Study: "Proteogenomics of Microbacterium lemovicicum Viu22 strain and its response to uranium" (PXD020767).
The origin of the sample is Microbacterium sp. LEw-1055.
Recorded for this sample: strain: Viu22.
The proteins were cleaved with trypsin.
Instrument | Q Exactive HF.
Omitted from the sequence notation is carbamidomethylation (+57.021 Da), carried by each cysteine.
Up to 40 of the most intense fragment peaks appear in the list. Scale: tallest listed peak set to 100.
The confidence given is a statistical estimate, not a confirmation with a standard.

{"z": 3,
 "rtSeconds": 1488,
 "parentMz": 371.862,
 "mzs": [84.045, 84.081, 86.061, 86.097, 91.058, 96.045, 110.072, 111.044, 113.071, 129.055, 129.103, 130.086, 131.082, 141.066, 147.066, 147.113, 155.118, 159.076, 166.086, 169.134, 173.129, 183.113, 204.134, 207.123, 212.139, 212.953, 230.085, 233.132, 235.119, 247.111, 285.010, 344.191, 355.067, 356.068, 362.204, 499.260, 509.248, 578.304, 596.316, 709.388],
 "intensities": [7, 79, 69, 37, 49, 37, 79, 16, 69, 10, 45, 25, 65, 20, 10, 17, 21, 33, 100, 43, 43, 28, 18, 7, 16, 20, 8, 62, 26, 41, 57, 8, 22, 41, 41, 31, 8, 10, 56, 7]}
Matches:
1. GTVM[Oxidation]LPHGTGK - confident
Modifications: oxidation on M4 | Molecular formula: C47H80N14O15S | Share of listed intensity explained: 41% | Backbone bonds with an ion: 7 of 10 | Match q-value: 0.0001 | Observed mass: 1112.564 Da
Marked peaks:
  84.081 imm(K-NH3)
  86.097 imm(L/I)
  110.072 imm(H)
  129.103 y1-H2O
  130.086 y1-NH3
  131.082 a2
  141.066 b2-H2O
  147.113 y1
  159.076 b2
  204.134 y2
  344.191 y4-H2O
  362.204 y4
  499.260 y5
  578.304 y6-H2O
  596.316 y6
  709.388 y7